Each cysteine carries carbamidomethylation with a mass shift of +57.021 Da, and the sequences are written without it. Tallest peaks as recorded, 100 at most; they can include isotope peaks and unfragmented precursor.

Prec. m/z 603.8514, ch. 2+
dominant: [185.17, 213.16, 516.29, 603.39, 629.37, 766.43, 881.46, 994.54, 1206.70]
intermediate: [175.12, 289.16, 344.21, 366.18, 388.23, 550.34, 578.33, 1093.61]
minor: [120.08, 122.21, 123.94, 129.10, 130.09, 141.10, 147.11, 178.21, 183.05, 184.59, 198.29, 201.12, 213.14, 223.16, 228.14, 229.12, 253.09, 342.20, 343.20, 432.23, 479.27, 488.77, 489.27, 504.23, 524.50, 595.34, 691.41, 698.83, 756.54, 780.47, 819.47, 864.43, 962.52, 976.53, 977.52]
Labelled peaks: y1 +R = 175.12; y2 +N = 289.16; y3 +V = 388.23; y4 +Q = 516.29; y5 +I = 629.37; y6 +H = 766.43; y7 +D = 881.46; y8 +I = 994.54; y9 +V = 1093.61; b2 +LV = 213.16; b5 +IDH = 578.33; b6 +I = 691.41; b7 +Q = 819.47; y7-NH3 = 864.43; y7-H2O(2+) = 432.23; y8-H2O = 976.53; y8-NH3 = 977.52; y8-H2O(2+) = 488.77; a2 = 185.17; a5 = 550.34; prec-NH3(2+) = 595.34; prec = 1206.70; int ID-CO = 201.12; int QV = 228.14; int ID = 229.12; int DH = 253.09; int IDH = 366.18
Plausible peptides: {"LVIDHIQVNR": 0.99}
Modified residues: none
Formula: C53H91N17O15
Calculated monoisotopic mass: 1205.6881 Da
Mass error: +0.2 ppm
Explained intensity: 87%
Backbone bonds with an ion: 9 of 9
Precursor neutral mass: 1205.688 Da
Order not fixed by the main ion series: none

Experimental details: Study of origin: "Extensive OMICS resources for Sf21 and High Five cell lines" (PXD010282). Species listed for the study: Spodoptera frugiperda and Trichoplusia ni. Sample details: strain: High Five; material: cells; extract: tryptic peptides, high pH reversed-phase prefractionated; method: MaxQuant Andromeda peak list, HCD FTMS. The proteins had been digested by trypsin. The software merged each recognised isotope cluster into one peak at charge 1.